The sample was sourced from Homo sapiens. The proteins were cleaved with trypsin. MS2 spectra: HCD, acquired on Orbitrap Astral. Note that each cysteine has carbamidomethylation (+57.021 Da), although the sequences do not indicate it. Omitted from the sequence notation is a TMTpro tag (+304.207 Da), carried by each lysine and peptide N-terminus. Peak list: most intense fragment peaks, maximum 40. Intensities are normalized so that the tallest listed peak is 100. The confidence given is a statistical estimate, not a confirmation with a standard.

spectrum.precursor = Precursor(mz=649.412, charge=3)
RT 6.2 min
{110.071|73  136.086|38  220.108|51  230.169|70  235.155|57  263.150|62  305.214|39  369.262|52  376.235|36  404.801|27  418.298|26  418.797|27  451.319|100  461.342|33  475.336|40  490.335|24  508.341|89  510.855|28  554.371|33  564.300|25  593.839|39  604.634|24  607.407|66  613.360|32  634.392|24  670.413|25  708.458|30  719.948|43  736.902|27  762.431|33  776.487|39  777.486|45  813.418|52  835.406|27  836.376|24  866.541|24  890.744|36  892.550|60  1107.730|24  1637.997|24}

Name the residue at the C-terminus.
Residue: lysine (K).

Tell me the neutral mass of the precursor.
The calculation (m/z − 1.00728) × 3 returns 1945.214 Da.

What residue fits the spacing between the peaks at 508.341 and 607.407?
That is a gap of 99.066, so it matches valine (V) (residue mass 99.068).

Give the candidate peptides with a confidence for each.
KVIASMTVGK (firm, 99%)

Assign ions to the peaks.
y1 451.32; y2 508.34; y3 607.41; b1 2+ 369.26; b8 2+ 719.95; b3 2+ 475.34; whole tag 305.21; b5 2+ 554.37; y4 708.46; b4 2+ 510.86; b2 2+ 418.80; b7 2+ 670.41; b5 1107.73

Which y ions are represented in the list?
y1, y2, y3 and y4.

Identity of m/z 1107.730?
The peak at m/z 1107.730 belongs to b5, i.e. the first 5 residues (KVIAS), charge 1+.